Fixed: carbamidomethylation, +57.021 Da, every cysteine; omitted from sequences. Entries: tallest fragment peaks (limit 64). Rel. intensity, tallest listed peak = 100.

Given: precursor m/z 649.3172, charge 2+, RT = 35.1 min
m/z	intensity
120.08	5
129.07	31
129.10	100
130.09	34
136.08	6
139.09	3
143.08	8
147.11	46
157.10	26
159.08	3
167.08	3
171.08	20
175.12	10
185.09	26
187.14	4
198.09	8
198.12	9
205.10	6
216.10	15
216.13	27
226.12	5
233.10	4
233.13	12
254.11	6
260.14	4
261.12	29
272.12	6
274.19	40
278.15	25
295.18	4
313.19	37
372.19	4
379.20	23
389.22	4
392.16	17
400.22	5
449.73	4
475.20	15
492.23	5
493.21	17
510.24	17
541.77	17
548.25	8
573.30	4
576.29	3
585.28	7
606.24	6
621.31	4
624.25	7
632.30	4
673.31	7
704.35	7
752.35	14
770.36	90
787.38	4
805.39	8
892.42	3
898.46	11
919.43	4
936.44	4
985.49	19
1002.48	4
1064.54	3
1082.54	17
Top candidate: GASPSKPYMTMK
Confidence: 99%
Formula: C56H92N14O17S2; Theoretical neutral mass: 1296.6206 Da; Mass error: -0.6 ppm; Bonds covered: 10 of 11; Neutral mass: 1296.620 Da
What each peak is: y1-H2O at 129.10 | y6 at 770.36 | y1 at 147.11 | int(PSK) at 313.19 | y1-NH3 at 130.09 | b2 at 129.07 | y2-NH3 at 261.12 | int(SK) at 216.13 | int(SP-CO) at 157.10 | int(SP) at 185.09 | y2 at 278.15 | y3 at 379.20 | y8 at 985.49 | y4-NH3 at 493.21 | y9 at 1082.54 | y4 at 510.24 | int(PYM) at 392.16 | y9²⁺ at 541.77 | b3 at 216.10 | y6-H2O at 752.35 | y7 at 898.46 | int(SK-H2O) at 198.12 | b3-H2O at 198.09 | int(PYMTM) at 624.25 | y5 at 673.31 | int(PSKPYM) at 704.35 | y10²⁺ at 585.28 | int(SPS-H2O) at 254.11 | Y immonium at 136.08 | int(MT-CO) at 205.10 | int(SPS) at 272.12 | y4-H2O at 492.23 | y7²⁺ at 449.73 | int(PSK-H2O) at 295.18 | int(MT) at 233.10 | b10-H2O at 1002.48 | b9 at 919.43 | y2-H2O at 260.14 | int(KPY) at 389.22 | int(PSKPY) at 573.30 | int(AS) at 159.08 | int(SP-H2O) at 167.08 | y10-H2O²⁺ at 576.29

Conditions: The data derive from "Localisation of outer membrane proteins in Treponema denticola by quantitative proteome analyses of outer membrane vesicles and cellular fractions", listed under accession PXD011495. Sample source (organism): Treponema denticola ATCC 35405. Sample conditions: strain: ATCC 35405. Proteins were digested with trypsin. Fragmentation by HCD; spectra measured on Q Exactive.